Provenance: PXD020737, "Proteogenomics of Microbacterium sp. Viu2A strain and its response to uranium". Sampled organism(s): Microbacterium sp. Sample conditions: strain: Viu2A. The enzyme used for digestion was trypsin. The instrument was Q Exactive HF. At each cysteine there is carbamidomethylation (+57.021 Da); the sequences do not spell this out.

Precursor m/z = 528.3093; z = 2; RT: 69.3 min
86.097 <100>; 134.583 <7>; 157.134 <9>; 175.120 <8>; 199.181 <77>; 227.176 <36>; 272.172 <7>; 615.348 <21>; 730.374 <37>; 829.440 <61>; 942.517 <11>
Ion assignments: 86.10 is Imm-L/I | 175.12 is y1 | 199.18 is a2 | 227.18 is b2 | 272.17 is y2 | 615.35 is y5 | 730.37 is y6 | 829.44 is y7
Leading candidate: ILVDELTPR [99%]
Modified residues: none | Precursor error: +1.7 ppm | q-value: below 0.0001 | Observed mass: 1054.604 Da | Order not shown by the fragments: E5-T7